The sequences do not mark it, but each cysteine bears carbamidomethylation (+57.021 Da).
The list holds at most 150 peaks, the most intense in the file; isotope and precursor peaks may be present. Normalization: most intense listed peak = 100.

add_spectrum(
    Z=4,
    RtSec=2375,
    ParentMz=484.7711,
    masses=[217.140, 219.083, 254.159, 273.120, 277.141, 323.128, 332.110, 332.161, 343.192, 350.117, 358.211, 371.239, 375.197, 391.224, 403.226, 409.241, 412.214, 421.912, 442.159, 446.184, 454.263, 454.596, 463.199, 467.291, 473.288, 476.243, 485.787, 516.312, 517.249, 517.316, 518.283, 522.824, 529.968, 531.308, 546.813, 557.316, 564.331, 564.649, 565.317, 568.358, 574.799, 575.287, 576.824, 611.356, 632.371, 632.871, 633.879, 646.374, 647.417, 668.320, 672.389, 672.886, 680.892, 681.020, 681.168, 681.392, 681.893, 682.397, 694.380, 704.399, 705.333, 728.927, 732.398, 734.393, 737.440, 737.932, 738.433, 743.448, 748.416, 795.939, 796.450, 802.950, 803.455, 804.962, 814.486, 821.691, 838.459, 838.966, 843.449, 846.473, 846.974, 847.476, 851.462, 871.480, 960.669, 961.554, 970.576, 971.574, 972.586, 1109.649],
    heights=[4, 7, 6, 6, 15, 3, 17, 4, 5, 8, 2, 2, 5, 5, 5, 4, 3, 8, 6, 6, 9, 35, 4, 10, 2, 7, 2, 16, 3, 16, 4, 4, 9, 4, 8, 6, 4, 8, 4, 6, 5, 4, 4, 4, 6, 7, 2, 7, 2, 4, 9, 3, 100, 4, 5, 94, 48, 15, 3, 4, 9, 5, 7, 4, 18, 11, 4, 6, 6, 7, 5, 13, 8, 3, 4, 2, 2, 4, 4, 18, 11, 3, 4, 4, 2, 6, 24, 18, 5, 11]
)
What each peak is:
| m/z | ion |
|---|---|
| 403.226 | y3 +IDR |
| 516.312 | y4 +L |
| 970.576 | y8 |
| 632.371 | y10++ +HR |
| 421.912 | y10+++ |
| 680.892 | y11++ +P |
| 454.263 | y11+++ |
| 737.440 | y12++ +L |
| 802.950 | y13++ +M |
| 846.473 | y14++ +S |
| 564.649 | y14+++ |
| 332.161 | b3 +IMS |
| 463.199 | b4 +M |
| 273.120 | y2-NH3 |
| 1109.649 | y9-NH3 |
| 672.389 | y11-NH3++ |
| 728.927 | y12-NH3++ |
| 217.140 | a2 |
| 254.159 | int(RP) |
| 332.110 | int(MSM-H2O) |
| 350.117 | int(MSM) |
| 358.211 | int(PFL) |
| 632.871 | y10++ isotope |
| 672.886 | y11-NH3++ isotope |
| 681.392 | y11++ isotope |
| 681.893 | y11++ 2nd isotope |
| 682.397 | y11++ 3rd isotope |
| 803.455 | y13++ isotope |
| 846.974 | y14++ isotope |
| 847.476 | y14++ 2nd isotope |
| 971.574 | y8 isotope |
| 972.586 | y8 2nd isotope |
Sequence: IMSMLPHRPPFLLIDR
Estimated probability: 99%
PTMs: none | Chemical formula: C89H146N24O20S2 | Calculated mass: 1935.0587 Da

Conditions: The sample comes from Flavobacterium sp. F52. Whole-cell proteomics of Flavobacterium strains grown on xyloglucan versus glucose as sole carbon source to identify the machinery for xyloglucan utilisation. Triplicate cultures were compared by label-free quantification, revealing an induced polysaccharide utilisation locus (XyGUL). Conditions of this sample: strain: DSM2064 (UW101); material: whole cells; medium: minimal A medium with xyloglucan. The protein sample was treated with trypsin for digestion. MS/MS acquired on Orbitrap Fusion.